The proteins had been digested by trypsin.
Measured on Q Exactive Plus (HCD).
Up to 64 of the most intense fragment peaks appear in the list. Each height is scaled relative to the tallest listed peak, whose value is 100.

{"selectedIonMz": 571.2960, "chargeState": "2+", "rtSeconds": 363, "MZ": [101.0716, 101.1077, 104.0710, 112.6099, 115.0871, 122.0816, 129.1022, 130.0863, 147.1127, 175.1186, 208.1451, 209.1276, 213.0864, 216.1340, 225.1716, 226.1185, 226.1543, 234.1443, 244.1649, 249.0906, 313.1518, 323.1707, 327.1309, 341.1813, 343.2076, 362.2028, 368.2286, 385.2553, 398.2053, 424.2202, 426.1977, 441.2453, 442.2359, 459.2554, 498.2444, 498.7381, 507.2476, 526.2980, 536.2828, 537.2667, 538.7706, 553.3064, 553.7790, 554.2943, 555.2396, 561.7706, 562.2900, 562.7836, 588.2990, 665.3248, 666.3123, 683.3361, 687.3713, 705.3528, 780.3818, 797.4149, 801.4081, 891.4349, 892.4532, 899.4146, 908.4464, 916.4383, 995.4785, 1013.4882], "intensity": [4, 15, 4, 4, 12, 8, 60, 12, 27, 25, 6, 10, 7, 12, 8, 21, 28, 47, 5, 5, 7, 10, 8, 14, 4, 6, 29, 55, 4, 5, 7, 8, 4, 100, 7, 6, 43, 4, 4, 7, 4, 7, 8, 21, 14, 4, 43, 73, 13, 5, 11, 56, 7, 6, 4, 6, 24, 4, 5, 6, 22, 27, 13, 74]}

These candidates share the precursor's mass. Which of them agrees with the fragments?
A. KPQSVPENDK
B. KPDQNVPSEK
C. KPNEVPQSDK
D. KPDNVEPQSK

Answer: D

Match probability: 0.99
Marked peaks: 101.0716 [imm Q] | 101.1077 [a1] | 129.1022 [y1-18] | 130.0863 [y1-17] | 147.1127 [y1] | 208.1451 [b2-18] | 209.1276 [b2-17] | 213.0864 [internal PD] | 216.1340 [y2-18] | 226.1185 [internal PQ] | 226.1543 [b2] | 234.1443 [y2] | 313.1518 [internal PQS] | 323.1707 [b3-18] | 327.1309 [internal PDN] | 341.1813 [b3] | 362.2028 [y3] | 426.1977 [internal PDNV] | 441.2453 [y4-18] | 459.2554 [y4] | 498.2444 [b9^2] | 498.7381 [y9-17^2] | 507.2476 [y9^2] | 526.2980 [a5] | 536.2828 [b5-18] | 537.2667 [b5-17] | 554.2943 [b5] | 555.2396 [internal PDNVE] | 562.2900 [parent-18^2] | 562.7836 [parent-17^2] | 588.2990 [y5] | 665.3248 [b6-18] | 666.3123 [b6-17] | 683.3361 [b6] | 687.3713 [y6] | 780.3818 [b7] | 801.4081 [y7] | 899.4146 [y8-17] | 908.4464 [b8] | 916.4383 [y8] | 995.4785 [b9] | 1013.4882 [y9]